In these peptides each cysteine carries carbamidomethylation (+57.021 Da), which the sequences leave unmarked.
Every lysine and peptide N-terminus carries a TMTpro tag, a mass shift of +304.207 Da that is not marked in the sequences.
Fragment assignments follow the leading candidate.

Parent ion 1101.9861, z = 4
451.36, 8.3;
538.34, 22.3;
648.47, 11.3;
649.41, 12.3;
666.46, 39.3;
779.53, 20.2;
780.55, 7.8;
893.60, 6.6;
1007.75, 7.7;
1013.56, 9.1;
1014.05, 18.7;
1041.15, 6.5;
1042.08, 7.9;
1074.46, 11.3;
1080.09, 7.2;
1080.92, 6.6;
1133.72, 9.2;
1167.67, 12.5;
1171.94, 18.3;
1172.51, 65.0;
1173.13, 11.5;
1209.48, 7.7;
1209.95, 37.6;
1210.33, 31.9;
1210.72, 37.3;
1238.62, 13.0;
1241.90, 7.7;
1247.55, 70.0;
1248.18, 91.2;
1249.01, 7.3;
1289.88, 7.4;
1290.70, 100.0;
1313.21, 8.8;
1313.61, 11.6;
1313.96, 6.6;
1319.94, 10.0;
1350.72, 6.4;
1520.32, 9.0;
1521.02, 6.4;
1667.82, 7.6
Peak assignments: y1 (451.36); y2 (538.34); y3 (666.46); y4 (779.53); y6 (1007.75); y7 (1167.67); b22+++ (1013.56); b24+++ (1080.09); b25+++ (1133.72); b26+++ (1171.94); b27+++ (1209.95); b28+++ (1247.55); b29+++ (1289.88); y3-H2O (648.47); y3-NH3 (649.41); y9-NH3 (1350.72); y30+++ or b30-H2O+++ (1313.21); y4 iso1 (780.55)
Hits: {"YGCCPMPNAICCSDHLHCCPQDTVCDLIQSK": "90%"}
Calculated monoisotopic mass: 4403.9302 Da | Precursor mass error: -3.4 ppm | Intensity explained: 40% | Backbone bonds with an ion: 8 of 30 | Taxon: Macaca mulatta

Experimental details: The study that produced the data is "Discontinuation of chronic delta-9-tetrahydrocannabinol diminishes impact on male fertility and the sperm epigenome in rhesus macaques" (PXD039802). The analysed material came from Macaca mulatta. Recorded for this sample: run type: fraction series; material: seminal fluid; mixed conditions: pre-THC, moderate THC, heavy THC and post-discontinuation samples plus pooled reference. Peptides were generated by digestion with trypsin. MS/MS acquired on Orbitrap Fusion. Fragment tolerance: 0.5 m/z.